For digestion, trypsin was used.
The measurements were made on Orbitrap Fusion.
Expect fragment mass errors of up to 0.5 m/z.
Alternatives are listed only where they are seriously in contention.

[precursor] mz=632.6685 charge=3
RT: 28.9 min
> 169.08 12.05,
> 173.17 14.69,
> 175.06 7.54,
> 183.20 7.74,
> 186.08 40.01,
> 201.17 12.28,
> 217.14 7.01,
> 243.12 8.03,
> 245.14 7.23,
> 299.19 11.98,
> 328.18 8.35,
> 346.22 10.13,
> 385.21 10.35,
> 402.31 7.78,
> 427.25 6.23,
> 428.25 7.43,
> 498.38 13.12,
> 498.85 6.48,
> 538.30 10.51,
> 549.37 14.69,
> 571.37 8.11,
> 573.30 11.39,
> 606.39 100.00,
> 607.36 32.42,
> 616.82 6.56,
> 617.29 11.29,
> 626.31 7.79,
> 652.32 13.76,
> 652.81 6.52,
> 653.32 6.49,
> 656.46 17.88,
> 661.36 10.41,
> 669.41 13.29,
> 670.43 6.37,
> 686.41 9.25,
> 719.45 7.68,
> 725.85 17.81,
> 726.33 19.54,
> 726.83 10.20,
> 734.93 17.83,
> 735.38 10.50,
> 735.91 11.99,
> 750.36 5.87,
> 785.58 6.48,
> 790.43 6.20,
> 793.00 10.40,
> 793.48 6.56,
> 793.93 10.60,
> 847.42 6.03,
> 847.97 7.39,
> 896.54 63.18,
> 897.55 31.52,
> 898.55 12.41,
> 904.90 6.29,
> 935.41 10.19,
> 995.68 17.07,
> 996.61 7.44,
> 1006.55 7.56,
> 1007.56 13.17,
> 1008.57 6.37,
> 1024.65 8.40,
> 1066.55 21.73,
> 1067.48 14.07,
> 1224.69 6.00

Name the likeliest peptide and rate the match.
1. GQLEPFTVQPLDSTHVK | 99%

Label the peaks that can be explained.
169.08 [b2-NH3], 186.08 [b2], 299.19 [b3], 428.25 [b4], 549.37 [b10²⁺], 571.37 [y5], 669.41 [y6-NH3], 670.43 [y6-NH3 M+1], 686.41 [y6], 734.93 [y13²⁺], 790.43 [y14-H2O²⁺], 896.54 [y8], 897.55 [y8 M+1], 1006.55 [y9-H2O], 1007.56 [y9-NH3], 1008.57 [y9-NH3 M+1], 1024.65 [y9], 1224.69 [y11]